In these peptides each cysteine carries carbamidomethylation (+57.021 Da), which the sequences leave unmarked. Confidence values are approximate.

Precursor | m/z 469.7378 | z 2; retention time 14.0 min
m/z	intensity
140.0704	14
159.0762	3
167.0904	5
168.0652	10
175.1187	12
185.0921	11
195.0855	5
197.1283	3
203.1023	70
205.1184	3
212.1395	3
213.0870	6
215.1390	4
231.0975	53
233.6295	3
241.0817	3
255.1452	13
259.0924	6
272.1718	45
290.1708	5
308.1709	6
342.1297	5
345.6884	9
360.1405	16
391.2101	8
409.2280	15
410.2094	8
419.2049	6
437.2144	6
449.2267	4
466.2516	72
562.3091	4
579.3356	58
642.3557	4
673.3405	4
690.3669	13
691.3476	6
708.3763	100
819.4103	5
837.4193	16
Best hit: TEELGHPR
P(correct): 99%
Runners-up: -
Elemental formula: C39H63N13O14
Theoretical neutral mass: 937.4617 Da
Mass error: -0.7 ppm
Explained intensity: 88%
Taxon: Mus musculus
Observed mass: 937.461 Da
Peaks accounted for: 175.1187 y1 | 195.0855 internal GH | 203.1023 a2 | 213.0870 b2-18 | 231.0975 b2 | 233.6295 y4(2+) | 241.0817 internal EE-18 | 255.1452 y2-17 | 259.0924 internal EE | 272.1718 y2 | 290.1708 y5(2+) | 308.1709 internal LGH | 342.1297 b3-18 | 345.6884 y6-18(2+) | 360.1405 b3 | 409.2280 y3 | 410.2094 y7-18(2+) | 437.2144 internal ELGH | 449.2267 y4-17 | 466.2516 y4 | 562.3091 y5-17 | 579.3356 y5 | 690.3669 y6-18 | 691.3476 y6-17 | 708.3763 y6 | 819.4103 y7-18 | 837.4193 y7

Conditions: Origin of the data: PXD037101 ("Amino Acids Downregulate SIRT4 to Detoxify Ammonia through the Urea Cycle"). Taxonomy: Mus musculus. Sample details: material: liver; extract: carbamyl-lysine peptide immunoenrichment. Protein cleavage by trypsin. MS/MS on Orbitrap Fusion Lumos, fragmentation by HCD.